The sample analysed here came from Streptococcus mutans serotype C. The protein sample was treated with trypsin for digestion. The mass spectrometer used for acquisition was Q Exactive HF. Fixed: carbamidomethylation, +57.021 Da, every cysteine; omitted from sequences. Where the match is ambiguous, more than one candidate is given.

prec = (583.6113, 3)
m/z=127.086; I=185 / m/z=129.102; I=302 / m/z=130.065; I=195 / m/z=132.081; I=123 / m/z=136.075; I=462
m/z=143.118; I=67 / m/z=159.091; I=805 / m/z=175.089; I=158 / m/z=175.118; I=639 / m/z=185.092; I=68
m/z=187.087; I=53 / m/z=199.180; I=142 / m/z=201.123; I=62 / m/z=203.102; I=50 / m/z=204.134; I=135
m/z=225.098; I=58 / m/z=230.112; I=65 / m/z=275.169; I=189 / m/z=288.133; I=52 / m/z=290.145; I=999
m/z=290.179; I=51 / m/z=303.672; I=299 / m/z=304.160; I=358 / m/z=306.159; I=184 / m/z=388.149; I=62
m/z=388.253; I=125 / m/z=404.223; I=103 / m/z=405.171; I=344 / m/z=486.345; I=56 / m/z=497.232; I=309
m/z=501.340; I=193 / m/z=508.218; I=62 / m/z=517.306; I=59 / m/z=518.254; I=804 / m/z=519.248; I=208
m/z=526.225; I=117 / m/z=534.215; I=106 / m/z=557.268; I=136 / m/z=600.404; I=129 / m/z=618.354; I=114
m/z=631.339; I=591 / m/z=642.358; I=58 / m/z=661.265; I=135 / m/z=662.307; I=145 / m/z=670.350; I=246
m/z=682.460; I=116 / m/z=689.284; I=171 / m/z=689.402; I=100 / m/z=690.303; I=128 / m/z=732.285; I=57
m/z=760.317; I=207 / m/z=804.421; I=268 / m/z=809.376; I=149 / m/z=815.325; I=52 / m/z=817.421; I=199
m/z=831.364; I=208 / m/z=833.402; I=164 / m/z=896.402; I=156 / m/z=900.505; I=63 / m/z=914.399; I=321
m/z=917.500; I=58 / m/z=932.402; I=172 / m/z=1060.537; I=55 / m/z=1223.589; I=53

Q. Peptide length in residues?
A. Length: 15 residues.

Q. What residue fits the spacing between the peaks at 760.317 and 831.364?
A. The gap is 71.047, which matches alanine (A), residue mass 71.037.

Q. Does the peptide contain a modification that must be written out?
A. No, nothing to report.

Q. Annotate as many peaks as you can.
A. 175.118 y1, 290.145 y2, 405.171 y3, 518.254 y4, 631.339 y5, 817.421 y6, 1060.537 y9, 1223.589 y10, 526.225 b5, 689.284 b6, 760.317 b7, 831.364 b8, 932.402 b9, 388.149 y3-NH3, 508.218 b5-H2O, 914.399 b9-H2O, 225.098 internal-SH, 288.133 internal-TW, 136.075 imm Y, 159.091 imm W

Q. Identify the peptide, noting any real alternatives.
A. VSDSHYAATWLLDDR (0.99)
Probably co-isolated: AMSLTQSENDAVIIAGK (3+, m/z 583.30): 204.134 y2, 275.169 y3, 388.253 y4, 501.340 y5, 600.404 y6, 900.505 y9